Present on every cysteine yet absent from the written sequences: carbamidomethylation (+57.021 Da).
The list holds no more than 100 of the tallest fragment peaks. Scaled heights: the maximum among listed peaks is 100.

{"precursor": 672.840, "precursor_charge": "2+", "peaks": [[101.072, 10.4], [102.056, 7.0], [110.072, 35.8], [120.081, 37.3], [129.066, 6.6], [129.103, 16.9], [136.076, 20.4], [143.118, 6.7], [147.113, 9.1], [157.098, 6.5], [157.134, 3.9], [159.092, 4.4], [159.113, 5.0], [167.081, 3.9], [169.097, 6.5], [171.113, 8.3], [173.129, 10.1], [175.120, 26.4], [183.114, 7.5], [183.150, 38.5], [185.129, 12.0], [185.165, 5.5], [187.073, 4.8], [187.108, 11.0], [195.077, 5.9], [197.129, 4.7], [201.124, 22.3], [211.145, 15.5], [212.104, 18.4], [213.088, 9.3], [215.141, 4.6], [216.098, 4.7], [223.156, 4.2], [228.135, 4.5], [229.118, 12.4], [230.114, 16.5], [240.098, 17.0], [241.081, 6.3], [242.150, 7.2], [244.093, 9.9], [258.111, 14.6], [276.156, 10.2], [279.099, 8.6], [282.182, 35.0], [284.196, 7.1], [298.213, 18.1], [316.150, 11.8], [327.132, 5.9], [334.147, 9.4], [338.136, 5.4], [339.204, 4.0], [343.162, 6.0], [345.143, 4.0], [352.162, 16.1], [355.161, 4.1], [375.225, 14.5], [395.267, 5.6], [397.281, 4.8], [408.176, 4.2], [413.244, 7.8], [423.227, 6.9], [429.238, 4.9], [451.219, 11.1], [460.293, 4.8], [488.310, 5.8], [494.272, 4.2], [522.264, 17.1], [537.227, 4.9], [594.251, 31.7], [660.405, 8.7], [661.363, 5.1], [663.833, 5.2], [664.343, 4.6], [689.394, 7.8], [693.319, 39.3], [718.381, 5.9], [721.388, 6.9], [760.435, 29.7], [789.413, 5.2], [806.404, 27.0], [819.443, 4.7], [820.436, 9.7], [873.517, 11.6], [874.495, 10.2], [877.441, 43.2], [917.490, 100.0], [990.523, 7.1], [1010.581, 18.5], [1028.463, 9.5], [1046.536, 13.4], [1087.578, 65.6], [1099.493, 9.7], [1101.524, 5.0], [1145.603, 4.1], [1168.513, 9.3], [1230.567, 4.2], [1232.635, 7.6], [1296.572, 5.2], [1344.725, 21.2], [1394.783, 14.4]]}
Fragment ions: {"y1 +R": 175.120, "y4 +MAC": 537.227, "y5 +G": 594.251, "y6 +V": 693.319, "y7 +I": 806.404, "y8 +A": 877.441, "y9 +I": 990.523, "y10 +P": 1087.578, "b2 +QE": 258.111, "b3 +P": 355.161, "b2-H2O": 240.098, "b2-NH3": 241.081, "b3-NH3": 338.136, "b4-NH3": 451.219, "a1": 101.072, "a2": 230.114, "precursor-H2O++": 663.833, "int(PIA)": 282.182, "int(AIV)": 284.196, "int(IAI)": 298.213, "int(PIAI)": 395.267, "int(IAIV)": 397.281, "immonium E": 102.056}
Rank 1: QEPIAIVGMACR, probability 99%
Mods: only the fixed ones
Formula: C56H97N17O17S2
Calculated monoisotopic mass: 1343.6690 Da
Intensity explained: 32%
Bonds covered: 8 of 11
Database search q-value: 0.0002
Protein: Phenolphthiocerol synthesis polyketide synthase type I Pks15/1 (SRIMR7_01755, A0ABY3YSW9)
Residues: 33-44
Observed mass: 1343.665 Da

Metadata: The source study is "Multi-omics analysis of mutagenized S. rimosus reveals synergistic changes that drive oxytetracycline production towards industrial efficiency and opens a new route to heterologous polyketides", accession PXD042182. Sample organism: Streptomyces rimosus subsp. rimosus. Conditions of this sample: material: cells. Proteolytic enzyme: trypsin. Instrument of acquisition: Q Exactive HF. Peaks come from MaxQuant's processed lists, in which most multiply charged fragments are given as 1+.